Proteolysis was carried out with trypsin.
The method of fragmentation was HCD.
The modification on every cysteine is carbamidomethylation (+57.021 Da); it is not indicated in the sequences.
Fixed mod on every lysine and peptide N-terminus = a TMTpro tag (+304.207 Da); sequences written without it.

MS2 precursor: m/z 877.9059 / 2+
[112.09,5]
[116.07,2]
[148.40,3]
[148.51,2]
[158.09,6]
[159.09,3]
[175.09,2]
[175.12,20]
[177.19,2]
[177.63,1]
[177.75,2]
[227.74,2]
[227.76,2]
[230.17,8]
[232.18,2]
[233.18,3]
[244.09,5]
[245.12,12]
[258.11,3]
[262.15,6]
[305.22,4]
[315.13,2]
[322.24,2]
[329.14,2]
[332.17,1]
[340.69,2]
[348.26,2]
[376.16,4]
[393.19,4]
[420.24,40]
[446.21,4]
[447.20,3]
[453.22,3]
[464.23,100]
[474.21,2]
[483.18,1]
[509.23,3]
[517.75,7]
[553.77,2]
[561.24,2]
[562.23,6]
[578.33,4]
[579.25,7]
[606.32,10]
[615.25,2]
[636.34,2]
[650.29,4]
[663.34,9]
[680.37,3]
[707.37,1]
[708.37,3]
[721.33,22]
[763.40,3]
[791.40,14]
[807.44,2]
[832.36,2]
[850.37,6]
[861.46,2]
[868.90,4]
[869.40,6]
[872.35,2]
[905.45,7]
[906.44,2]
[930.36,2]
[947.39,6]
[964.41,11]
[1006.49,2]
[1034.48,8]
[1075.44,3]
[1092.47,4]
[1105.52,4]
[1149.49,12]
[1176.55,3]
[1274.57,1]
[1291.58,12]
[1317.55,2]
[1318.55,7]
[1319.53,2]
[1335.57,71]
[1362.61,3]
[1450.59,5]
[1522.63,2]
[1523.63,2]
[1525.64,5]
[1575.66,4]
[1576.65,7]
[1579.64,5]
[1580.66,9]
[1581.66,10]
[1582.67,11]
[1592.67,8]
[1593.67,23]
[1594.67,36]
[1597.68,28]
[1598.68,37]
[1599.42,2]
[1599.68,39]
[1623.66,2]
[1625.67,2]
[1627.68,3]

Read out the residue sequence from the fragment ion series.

The precursor, m/z 877.9059 with charge state 2+, has neutral mass 1753.797 Da.

Reading from the C-terminal end, the y series starts at water plus a proton (19.018):
y1 175.12: +156.10 = R
y2 262.15: +87.03 = S
y3 393.19: +131.04 = M
y4 464.23: +71.04 = A
y5 579.25: +115.02 = D
y6 650.29: +71.04 = A
y7 721.33: +71.04 = A
y8 850.37: +129.04 = E
y9 964.41: +114.04 = N
y10 1092.47: +128.06 = Q
y11 1149.49: +57.02 = G
y12 1335.57: +186.08 = W
Intact peptide (MH+) less the final y ion: 419.23 = D with the terminal +304.21

Starting from a proton (1.007), the b series reads from the N-terminus:
b1 420.24: +419.23 = D with the terminal +304.21
b2 606.32: +186.08 = W
b3 663.34: +57.02 = G
b4 791.40: +128.06 = Q
b5 905.45: +114.05 = N
b6 1034.48: +129.03 = E
b7 1105.52: +71.04 = A
b8 1176.55: +71.03 = A
b9 1291.58: +115.03 = D
b10 1362.61: +71.03 = A
Step from the last b ion to MH+ less water: 374.18 = a gap of unknown composition

DWGQNEAADAMSR is the matched peptide, and its calculated mass is 1753.801 Da.

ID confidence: 99%
Labelled peaks:
ion	m/z
y1	175.12
y2	262.15
y3	393.19
y4	464.23
y5	579.25
y6	650.29
y7	721.33
y8	850.37
y9	964.41
y10	1092.47
y11	1149.49
y12	1335.57
b1	420.24
b2	606.32
b3	663.34
b4	791.40
b5	905.45
b6	1034.48
b7	1105.52
b8	1176.55
b9	1291.58
b10	1362.61
y1-17	158.09
y2-17	245.12
y3-17	376.16
y4-18	446.21
y4-17	447.20
y5-18	561.24
y5-17	562.23
y8-18	832.36
y9-17	947.39
y10-17	1075.44
y12-18	1317.55
y12-17	1318.55
b9-17	1274.57
a2	578.33
a4	763.40
a6	1006.49
parent-18^2+	868.90
parent-17^2+	869.40
internal NE	244.09
internal AAD	258.11
internal NEA	315.13
internal AADA	329.14
immonium R-17	112.09
immonium W	159.09
cleaved tag	305.22